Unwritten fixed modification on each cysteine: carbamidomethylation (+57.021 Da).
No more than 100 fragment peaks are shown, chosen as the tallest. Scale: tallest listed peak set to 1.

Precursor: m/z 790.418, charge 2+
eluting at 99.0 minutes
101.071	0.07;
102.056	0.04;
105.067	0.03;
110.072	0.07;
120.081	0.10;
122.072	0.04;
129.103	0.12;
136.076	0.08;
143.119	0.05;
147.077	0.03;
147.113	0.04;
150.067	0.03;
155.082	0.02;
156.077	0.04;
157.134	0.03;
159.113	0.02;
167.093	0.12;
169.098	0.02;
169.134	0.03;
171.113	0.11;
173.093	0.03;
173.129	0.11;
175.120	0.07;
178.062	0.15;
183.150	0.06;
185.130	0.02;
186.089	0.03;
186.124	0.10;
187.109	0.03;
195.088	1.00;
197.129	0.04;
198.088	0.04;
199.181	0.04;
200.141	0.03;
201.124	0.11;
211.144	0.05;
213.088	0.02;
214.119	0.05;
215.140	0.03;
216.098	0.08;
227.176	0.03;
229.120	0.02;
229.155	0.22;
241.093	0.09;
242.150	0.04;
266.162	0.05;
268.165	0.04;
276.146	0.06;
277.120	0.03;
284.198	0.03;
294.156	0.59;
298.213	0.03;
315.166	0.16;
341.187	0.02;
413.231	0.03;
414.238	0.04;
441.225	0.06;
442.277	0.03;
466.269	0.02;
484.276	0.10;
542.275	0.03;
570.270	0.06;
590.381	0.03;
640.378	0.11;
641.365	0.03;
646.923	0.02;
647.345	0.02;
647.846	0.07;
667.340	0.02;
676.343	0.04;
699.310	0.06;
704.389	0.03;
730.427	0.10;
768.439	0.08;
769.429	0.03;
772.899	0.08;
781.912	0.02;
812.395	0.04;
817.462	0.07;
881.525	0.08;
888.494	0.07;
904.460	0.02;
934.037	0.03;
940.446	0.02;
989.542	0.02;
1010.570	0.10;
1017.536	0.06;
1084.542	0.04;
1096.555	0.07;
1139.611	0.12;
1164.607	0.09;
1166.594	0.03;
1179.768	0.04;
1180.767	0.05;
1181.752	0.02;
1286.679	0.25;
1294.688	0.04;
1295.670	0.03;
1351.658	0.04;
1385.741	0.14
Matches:
1. GHVFEEIQRPGTPL: near certain
Mods: none | Molecular formula: C71H110N20O21 | Calculated monoisotopic mass: 1578.8154 Da | Backbone bonds with an ion: 9 of 13 | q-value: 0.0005
Labelled peaks:
195.088  b2
294.156  b3
1286.679  y11
229.155  y2
1385.741  y12
1139.611  y10
167.093  a2
640.378  y6
120.081  Imm-F
484.276  y5
1010.570  y9
881.525  y8
768.439  y7
110.072  Imm-H
1096.555  b9
101.071  Imm-Q
570.270  b5
699.310  b6
441.225  b4
276.146  b3-H2O
266.162  a3
211.144  y2-H2O
242.150  internal-IQ
812.395  b7
676.343  b12(2+)
1351.658  b12
102.056  Imm-E
413.231  a4
277.120  internal-FE
542.275  a5
940.446  b8
155.082  internal-PG
781.912  precursor-NH3(2+)
667.340  b12-H2O(2+)
466.269  y5-H2O

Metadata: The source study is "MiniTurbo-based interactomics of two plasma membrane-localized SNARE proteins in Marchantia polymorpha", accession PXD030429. The sample under study is from Marchantia polymorpha. The protease used was trypsin. Fragmentation: HCD; instrument: Q Exactive.